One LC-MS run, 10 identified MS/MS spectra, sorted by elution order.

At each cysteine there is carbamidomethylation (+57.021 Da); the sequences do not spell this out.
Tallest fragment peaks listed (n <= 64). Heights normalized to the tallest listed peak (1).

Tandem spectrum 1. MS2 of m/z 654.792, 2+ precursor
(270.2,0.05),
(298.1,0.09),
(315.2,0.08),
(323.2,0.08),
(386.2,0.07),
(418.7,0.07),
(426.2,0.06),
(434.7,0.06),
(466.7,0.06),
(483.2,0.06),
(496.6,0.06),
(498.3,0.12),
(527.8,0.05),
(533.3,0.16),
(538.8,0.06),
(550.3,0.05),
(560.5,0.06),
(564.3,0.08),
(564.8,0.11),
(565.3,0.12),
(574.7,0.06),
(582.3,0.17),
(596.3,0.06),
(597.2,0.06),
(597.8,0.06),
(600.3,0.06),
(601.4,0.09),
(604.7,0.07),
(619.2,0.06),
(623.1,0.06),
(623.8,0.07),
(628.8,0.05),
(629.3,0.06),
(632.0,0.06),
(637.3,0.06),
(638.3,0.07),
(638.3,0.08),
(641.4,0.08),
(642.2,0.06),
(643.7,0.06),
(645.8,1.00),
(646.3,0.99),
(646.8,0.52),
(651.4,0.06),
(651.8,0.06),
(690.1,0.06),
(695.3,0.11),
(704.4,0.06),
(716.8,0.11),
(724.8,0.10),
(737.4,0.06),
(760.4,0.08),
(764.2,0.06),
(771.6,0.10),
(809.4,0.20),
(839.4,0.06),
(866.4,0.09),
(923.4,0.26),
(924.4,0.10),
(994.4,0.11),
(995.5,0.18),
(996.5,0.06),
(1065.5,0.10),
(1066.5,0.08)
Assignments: {"b3-NH3": 298.1, "b3": 315.2, "b4": 386.2, "y3": 426.2, "b5-NH3": 483.2, "y9++": 533.3, "y4-H2O or b10++": 564.3, "y4-NH3": 565.3, "y4": 582.3, "b6-H2O": 596.3, "prec-H2O++": 645.8, "y5": 695.3, "y6": 809.4, "b8-NH3": 866.4, "y7": 923.4, "y7 13C": 924.4, "y8": 994.4, "b9-NH3": 995.5, "b9-NH3 13C": 996.5, "y9": 1065.5, "y9 13C": 1066.5}
Peptide: QDAANNLREDY
Estimated confidence: 0.99
Monoisotopic mass: 1307.5742 Da
Backbone bonds with an ion: 7 of 10
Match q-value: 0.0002
Source protein: Protein disulfide-isomerase A4 (PDIA4, P13667)
Neutral mass: 1307.569 Da

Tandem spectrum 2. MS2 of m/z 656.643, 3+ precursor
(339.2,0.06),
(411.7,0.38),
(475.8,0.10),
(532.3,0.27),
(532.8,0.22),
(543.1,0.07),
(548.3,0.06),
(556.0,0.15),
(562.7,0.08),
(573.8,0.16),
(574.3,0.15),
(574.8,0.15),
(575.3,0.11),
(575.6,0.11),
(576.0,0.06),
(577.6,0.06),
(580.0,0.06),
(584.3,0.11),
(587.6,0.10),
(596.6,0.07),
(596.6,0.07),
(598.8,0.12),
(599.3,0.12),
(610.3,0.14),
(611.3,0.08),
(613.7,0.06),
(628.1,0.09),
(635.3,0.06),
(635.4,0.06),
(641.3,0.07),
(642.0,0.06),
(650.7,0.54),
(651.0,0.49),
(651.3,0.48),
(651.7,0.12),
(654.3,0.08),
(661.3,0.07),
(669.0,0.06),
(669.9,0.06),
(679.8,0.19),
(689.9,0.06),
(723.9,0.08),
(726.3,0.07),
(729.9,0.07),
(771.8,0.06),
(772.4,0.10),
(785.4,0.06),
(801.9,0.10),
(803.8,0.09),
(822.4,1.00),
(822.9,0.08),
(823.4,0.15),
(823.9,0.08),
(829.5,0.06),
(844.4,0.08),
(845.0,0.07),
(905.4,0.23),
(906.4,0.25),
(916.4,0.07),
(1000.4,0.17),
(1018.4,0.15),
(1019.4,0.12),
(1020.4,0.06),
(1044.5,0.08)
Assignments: {"y7++": 411.7, "y8++": 475.8, "y9++": 532.3, "b10++": 573.8, "y5": 610.3, "prec-H2O+++": 650.7, "b12++": 679.8, "y12++": 689.9, "b7-H2O": 772.4, "y7": 822.4, "b8": 905.4, "b9-H2O": 1000.4, "b9": 1018.4, "b9 13C": 1019.4}
Peptide: EDGCKTVDLKPDWGKGY
Estimated confidence: 0.90
Monoisotopic mass: 1966.9095 Da
Backbone bonds with an ion: 5 of 16
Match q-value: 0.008
Source protein: Stress-induced-phosphoprotein 1 (STIP1, P31948)
Neutral mass: 1966.907 Da

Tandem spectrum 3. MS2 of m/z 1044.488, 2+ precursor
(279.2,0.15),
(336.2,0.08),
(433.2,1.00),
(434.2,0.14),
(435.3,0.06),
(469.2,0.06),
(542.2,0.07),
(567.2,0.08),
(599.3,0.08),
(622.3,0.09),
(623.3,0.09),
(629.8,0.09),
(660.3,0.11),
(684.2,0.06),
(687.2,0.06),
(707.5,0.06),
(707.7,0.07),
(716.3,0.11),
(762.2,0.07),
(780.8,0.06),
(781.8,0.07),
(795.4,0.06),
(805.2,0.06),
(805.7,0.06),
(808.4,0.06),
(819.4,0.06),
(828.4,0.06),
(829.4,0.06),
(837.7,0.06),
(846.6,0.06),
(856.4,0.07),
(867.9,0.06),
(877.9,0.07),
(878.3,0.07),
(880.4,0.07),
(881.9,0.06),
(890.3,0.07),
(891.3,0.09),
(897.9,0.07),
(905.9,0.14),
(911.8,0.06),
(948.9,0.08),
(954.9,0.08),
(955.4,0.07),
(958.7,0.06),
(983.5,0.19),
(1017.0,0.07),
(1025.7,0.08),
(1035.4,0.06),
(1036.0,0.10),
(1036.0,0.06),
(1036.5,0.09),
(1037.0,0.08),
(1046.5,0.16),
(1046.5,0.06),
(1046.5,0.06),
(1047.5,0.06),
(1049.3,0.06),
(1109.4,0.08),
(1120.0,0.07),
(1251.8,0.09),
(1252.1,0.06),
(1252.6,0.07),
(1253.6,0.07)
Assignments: {"y2": 279.2, "y3": 336.2, "y4": 433.2, "y4 13C": 434.2, "b6": 599.3, "y7": 716.3, "b9": 880.4, "y10": 983.5, "prec-NH3++": 1036.5}
Peptide: IGGNQEGSHPQPLGGPEPGPY
Estimated confidence: 0.90
Monoisotopic mass: 2086.9708 Da
Backbone bonds with an ion: 7 of 20
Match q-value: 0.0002
Source protein: Adapter molecule crk (CRK, P46108)
Neutral mass: 2086.961 Da

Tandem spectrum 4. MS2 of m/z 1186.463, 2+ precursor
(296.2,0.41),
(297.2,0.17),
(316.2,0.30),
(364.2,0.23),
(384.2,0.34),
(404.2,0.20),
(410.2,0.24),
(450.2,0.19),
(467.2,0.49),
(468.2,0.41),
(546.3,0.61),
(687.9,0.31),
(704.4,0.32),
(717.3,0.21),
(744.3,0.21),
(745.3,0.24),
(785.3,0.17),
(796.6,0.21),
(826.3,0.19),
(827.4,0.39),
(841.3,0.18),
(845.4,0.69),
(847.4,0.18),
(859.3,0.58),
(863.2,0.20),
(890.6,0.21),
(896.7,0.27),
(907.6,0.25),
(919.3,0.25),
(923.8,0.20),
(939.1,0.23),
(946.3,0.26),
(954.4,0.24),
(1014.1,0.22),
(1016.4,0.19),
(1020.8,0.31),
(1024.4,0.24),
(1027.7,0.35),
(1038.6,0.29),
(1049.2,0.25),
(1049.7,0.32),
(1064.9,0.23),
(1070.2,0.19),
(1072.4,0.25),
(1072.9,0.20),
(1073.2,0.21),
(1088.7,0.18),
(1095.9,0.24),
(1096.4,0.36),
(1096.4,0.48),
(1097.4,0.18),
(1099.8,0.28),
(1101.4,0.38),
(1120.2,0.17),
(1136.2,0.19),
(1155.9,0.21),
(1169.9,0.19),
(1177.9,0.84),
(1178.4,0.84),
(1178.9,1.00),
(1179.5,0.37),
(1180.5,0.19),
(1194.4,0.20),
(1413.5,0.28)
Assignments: {"y2": 296.2, "y4": 410.2, "y5-NH3": 450.2, "y5": 467.2, "b7": 546.3, "b9": 717.3, "y7": 744.3, "b10-H2O": 827.4, "y8-H2O": 841.3, "b10": 845.4, "y8": 859.3, "b13": 1016.4, "prec-H2O++": 1177.9, "prec-NH3++": 1178.4, "y14": 1413.5}
Peptide: GGGGPGYGNQGGGYGGGYDNYGGGNY
Estimated confidence: 0.90
Monoisotopic mass: 2370.9162 Da
Backbone bonds with an ion: 10 of 25
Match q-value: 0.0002
Source protein: Heterogeneous nuclear ribonucleoproteins A2/B1 (HNRNPA2B1, P22626)
Neutral mass: 2370.911 Da

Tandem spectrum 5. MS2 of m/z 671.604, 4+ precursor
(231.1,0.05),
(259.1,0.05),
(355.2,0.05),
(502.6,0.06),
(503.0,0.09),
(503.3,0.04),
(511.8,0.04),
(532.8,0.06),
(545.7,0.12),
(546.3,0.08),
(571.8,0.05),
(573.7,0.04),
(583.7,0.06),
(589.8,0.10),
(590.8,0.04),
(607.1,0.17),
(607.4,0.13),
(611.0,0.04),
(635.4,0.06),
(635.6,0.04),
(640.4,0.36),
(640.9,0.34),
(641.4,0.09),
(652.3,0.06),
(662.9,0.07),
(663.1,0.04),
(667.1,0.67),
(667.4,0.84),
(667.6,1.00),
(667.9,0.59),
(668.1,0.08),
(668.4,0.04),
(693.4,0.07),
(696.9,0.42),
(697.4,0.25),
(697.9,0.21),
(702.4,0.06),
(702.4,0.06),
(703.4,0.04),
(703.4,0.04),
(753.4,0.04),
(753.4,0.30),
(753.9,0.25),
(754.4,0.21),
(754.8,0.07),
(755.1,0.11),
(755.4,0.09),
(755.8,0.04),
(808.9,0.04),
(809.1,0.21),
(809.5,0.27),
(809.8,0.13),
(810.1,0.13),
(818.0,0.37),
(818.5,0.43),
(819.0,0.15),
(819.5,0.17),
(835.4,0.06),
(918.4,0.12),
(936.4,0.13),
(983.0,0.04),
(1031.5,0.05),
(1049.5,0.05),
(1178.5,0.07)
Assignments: {"a2": 231.1, "b2": 259.1, "y13+++": 503.0, "y14+++": 545.7, "b10++ or y10++": 589.8, "b5": 607.1, "y5": 635.4, "y11++": 640.4, "prec-H2O++++": 667.4, "y12++": 696.9, "b6-H2O": 702.4, "y13++ or b13++": 753.4, "y14-H2O++ or y21+++": 809.1, "y14++": 818.0, "b7": 835.4, "b8-H2O": 918.4, "b8": 936.4, "b9-H2O": 1031.5, "b9": 1049.5}
Peptide: EEYGKIDTIEIITDRQSGKKRGF
Estimated confidence: 0.99
Monoisotopic mass: 2682.3977 Da
Backbone bonds with an ion: 9 of 22
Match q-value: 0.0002
Source protein: Heterogeneous nuclear ribonucleoproteins A2/B1 (HNRNPA2B1, P22626)
Neutral mass: 2682.387 Da

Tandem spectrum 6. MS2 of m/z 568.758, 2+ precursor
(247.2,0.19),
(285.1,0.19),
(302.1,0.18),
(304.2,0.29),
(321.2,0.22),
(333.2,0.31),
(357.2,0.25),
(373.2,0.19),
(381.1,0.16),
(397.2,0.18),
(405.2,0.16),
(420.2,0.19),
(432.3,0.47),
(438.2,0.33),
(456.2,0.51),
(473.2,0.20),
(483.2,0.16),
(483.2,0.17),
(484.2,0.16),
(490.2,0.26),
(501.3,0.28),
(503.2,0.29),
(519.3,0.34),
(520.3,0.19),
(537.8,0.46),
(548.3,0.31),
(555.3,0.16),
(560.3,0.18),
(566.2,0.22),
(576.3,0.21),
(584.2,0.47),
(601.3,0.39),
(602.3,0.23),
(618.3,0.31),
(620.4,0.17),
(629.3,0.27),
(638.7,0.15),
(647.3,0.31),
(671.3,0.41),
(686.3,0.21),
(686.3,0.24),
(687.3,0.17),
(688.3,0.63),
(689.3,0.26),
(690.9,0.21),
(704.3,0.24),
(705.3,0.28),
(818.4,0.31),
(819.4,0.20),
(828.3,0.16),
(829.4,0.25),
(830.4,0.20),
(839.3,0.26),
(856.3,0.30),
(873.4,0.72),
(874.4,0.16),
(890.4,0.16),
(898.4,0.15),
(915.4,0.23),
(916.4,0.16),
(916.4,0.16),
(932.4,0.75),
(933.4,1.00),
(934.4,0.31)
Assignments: {"b2": 247.2, "y2-NH3": 302.1, "b3": 304.2, "b4": 432.3, "y4-NH3": 473.2, "y4": 490.2, "b5-H2O": 501.3, "b5": 519.3, "b6": 576.3, "y6": 618.3, "b7-H2O": 629.3, "b7": 647.3, "b8-H2O": 686.3, "b8": 704.3, "y7": 705.3, "b9": 818.4, "b9 13C": 819.4, "y9": 890.4, "b10-NH3": 915.4, "b10-NH3 13C": 916.4, "b10": 932.4}
Peptide: VFGQSGAGNNW
Estimated confidence: 0.99
Monoisotopic mass: 1135.5047 Da
Backbone bonds with an ion: 9 of 10
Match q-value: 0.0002
Neutral mass: 1135.501 Da

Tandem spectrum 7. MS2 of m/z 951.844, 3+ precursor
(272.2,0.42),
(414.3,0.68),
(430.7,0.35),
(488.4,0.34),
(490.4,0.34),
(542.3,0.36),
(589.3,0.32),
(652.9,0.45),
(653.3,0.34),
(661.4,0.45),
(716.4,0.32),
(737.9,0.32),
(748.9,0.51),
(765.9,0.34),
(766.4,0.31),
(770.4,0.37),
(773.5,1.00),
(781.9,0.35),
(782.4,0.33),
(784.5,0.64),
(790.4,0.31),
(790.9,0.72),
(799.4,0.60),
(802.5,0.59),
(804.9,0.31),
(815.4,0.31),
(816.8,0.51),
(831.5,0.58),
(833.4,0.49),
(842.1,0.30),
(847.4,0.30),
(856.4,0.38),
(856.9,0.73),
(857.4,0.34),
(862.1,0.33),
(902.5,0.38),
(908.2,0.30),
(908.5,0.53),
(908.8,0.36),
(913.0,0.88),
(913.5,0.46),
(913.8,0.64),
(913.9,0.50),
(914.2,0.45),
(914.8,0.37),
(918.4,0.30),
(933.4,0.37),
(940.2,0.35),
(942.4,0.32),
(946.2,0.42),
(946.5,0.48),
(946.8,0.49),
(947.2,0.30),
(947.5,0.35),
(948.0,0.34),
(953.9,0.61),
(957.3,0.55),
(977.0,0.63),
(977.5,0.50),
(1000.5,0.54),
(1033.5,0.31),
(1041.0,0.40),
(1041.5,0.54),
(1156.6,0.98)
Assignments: {"b4": 414.3, "y4": 488.4, "b5": 542.3, "y6": 716.4, "b14++": 748.9, "y14++": 766.4, "y7": 773.5, "b15++": 799.4, "y8": 902.5, "b25+++ or y25-NH3+++": 908.2, "prec-H2O+++": 946.2, "b19++": 1041.0, "y21++": 1156.6}
Peptide: DGKIKHEDTNLASSTIIKEGIDRTVL
Estimated confidence: 0.90
Monoisotopic mass: 2852.5244 Da
Backbone bonds with an ion: 9 of 25
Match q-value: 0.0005
Source protein: S-arrestin (SAG, P10523)
Neutral mass: 2852.510 Da

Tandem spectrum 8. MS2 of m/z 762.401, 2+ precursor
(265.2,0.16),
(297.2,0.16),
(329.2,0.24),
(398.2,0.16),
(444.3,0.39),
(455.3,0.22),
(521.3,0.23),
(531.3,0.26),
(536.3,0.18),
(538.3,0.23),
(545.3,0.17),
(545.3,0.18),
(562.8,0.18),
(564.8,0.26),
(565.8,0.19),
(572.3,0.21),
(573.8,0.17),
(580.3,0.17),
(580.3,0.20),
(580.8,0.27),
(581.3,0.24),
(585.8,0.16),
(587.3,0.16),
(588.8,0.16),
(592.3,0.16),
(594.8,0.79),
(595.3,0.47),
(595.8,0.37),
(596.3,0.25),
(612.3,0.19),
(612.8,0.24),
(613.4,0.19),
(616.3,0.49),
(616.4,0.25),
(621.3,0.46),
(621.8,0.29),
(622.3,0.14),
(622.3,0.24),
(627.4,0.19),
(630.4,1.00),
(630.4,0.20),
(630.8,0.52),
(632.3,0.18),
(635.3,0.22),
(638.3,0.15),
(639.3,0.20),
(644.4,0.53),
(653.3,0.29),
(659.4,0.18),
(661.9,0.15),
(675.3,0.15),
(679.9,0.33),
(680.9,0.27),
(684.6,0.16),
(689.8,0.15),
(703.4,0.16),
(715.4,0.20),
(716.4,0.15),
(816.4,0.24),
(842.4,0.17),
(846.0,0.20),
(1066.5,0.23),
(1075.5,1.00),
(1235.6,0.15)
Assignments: {"y2": 265.2, "b4": 444.3, "b5": 531.3, "b11++": 594.8, "a6": 616.3, "b6-NH3": 627.4, "b12++": 630.4, "b6": 644.4, "b13++": 679.9, "b8-H2O": 842.4, "b10": 1075.5}
Peptide: KDTVSISESQLAVF
Estimated confidence: 0.98
Monoisotopic mass: 1522.7879 Da
Backbone bonds with an ion: 7 of 13
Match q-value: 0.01
Source protein: Receptor-type tyrosine-protein phosphatase zeta (PTPRZ1, P23471)
Neutral mass: 1522.787 Da

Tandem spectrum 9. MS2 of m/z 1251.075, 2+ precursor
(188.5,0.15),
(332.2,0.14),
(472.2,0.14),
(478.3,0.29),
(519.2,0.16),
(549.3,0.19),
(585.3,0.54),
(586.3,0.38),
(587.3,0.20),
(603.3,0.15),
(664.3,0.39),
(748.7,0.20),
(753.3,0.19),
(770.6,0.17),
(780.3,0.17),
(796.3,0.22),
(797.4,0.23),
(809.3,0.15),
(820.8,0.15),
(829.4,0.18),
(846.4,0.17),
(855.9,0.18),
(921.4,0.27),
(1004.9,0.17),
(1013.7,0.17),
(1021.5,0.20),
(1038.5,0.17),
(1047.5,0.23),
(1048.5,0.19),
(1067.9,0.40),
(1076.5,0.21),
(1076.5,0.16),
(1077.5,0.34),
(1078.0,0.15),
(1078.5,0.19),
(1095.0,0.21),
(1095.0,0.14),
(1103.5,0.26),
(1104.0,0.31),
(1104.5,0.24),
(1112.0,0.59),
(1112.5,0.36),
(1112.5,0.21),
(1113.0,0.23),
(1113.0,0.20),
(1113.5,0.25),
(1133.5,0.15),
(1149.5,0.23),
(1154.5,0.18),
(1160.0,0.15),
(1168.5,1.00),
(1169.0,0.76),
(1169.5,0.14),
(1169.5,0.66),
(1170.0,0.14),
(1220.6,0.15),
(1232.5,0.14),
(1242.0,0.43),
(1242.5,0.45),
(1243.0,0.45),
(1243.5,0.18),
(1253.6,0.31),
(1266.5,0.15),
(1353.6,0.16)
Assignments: {"y3-H2O": 332.2, "y4": 478.3, "y5": 549.3, "b5": 585.3, "y6": 664.3, "b7-NH3": 780.3, "b7": 797.4, "y8": 921.4, "b10-NH3": 1021.5, "b10": 1038.5, "b20++": 1076.5, "b21++": 1112.0, "b22++": 1168.5, "prec-H2O++": 1242.5, "prec-NH3++": 1243.0, "b13": 1353.6}
Peptide: QANRDPDAGIDEAQVEQDAQALF
Estimated confidence: 0.99
Monoisotopic mass: 2500.1466 Da
Backbone bonds with an ion: 11 of 22
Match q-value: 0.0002
Source protein: Annexin A5 (ANXA5, P08758)
Neutral mass: 2500.135 Da

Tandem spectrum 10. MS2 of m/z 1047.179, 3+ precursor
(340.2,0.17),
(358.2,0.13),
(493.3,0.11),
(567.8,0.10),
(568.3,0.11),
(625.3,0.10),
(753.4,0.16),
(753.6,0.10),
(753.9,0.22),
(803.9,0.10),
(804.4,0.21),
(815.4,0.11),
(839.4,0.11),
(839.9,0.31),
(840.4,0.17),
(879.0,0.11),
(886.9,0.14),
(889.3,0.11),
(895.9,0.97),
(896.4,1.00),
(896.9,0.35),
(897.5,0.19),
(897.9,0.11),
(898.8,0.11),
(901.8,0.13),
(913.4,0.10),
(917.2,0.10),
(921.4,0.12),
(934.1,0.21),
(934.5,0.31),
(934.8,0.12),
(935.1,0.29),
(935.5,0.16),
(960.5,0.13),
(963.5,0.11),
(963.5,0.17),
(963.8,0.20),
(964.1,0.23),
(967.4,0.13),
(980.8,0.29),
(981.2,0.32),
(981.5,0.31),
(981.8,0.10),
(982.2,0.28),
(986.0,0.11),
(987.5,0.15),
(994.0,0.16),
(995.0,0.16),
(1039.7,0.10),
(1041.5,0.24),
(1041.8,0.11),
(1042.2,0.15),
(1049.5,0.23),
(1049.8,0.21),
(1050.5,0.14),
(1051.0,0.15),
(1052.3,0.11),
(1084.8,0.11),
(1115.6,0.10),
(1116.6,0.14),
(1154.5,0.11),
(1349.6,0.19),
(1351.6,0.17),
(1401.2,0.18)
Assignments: {"y3": 340.2, "b10++": 567.8, "b15++": 753.4, "b16++": 803.9, "b17++": 839.4, "b18-H2O++": 886.9, "b18++": 895.9, "b28+++": 934.5, "b9": 987.5, "b20++": 994.0, "b21++": 1051.0, "b22++": 1115.6, "b10-H2O": 1116.6, "y13": 1349.6, "b27++": 1351.6, "b28++": 1401.2}
Peptide: ERAAKMNDAFGGGSLTALPVIETQAGDVSAY
Estimated confidence: 0.90
Monoisotopic mass: 3138.5292 Da
Backbone bonds with an ion: 11 of 30
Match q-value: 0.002
Source protein: ATP synthase F(1) complex subunit alpha, mitochondrial (ATP5F1A, P25705)
Neutral mass: 3138.515 Da

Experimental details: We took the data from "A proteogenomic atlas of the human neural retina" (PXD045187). Organism(s): Homo sapiens. Recorded for this sample: material: neural retina; clinical group: healthy (no visual impairment). Protein cleavage by chymotrypsin. The spectra were recorded on timsTOF Pro 2. MS2 resolution: low (0.5 m/z tolerance).